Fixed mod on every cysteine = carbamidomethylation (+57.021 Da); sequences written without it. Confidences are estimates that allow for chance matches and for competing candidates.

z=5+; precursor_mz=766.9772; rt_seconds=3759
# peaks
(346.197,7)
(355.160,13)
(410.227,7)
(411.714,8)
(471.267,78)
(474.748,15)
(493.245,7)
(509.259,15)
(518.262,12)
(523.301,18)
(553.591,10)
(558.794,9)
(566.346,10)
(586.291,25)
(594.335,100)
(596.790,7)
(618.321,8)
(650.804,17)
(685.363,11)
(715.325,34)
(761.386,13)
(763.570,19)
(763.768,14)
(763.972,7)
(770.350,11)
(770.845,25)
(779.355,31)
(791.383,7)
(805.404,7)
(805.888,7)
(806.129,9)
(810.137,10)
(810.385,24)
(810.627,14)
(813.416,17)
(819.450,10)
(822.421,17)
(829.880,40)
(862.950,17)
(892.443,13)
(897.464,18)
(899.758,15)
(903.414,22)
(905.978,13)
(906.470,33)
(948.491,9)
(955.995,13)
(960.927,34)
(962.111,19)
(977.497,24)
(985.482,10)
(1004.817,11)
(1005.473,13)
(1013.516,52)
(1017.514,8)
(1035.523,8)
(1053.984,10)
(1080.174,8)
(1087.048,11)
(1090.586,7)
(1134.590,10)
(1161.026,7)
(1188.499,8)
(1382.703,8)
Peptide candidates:
1. RPPTAAPQESVTFKDVSVDFTQEEWYHVDPAQR (99%)
Modified residues: none
Elemental formula: C171H252N46O55
Monoisotopic mass: 3829.8336 Da
Intensity explained: 79%
Bond coverage: 24 of 32
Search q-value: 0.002
Neutral mass: 3829.850 Da
Termini: one end was not made by the enzyme
Order not fixed by the main ion series: R1-A5, E24-W25, P30-R33
Explained peaks:
346.197 b7++
355.160 int PQE
410.227 b8++
411.714 y7++
471.267 y4
474.748 b9++
493.245 y8++
509.259 b10-H2O++
518.262 b10++
523.301 b5
553.591 y13+++
558.794 b11-H2O++
586.291 y5
594.335 b6
618.321 b12++
650.804 y10++
685.363 y6
715.325 y11++
763.570 prec-NH3^5
763.768 prec-NH3^5 isotope
763.972 prec-NH3^5 2nd isotope
770.350 y12-H2O++
770.845 y12-NH3++
779.355 y12++
813.416 b15++
819.450 b8
822.421 y7
829.880 y13++
862.950 b16++
897.464 b17-H2O++
899.758 y22+++
903.414 y14++
906.470 b17++
948.491 b9
955.995 b18++
960.927 y15++
985.482 y8
1013.516 b19++
1017.514 b10-H2O
1035.523 b10
1053.984 y17++
1087.048 b20++
1134.590 b11
1161.026 y19++
1382.703 b13

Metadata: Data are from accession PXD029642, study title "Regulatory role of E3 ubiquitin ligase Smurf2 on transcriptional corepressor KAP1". The sample under study is from Homo sapiens. The sample: strain: HEK293T; material: cells; genotype: FLAG-KAP1 overexpression. Proteolysis was carried out with trypsin. Instrument and fragmentation method: Q Exactive, HCD.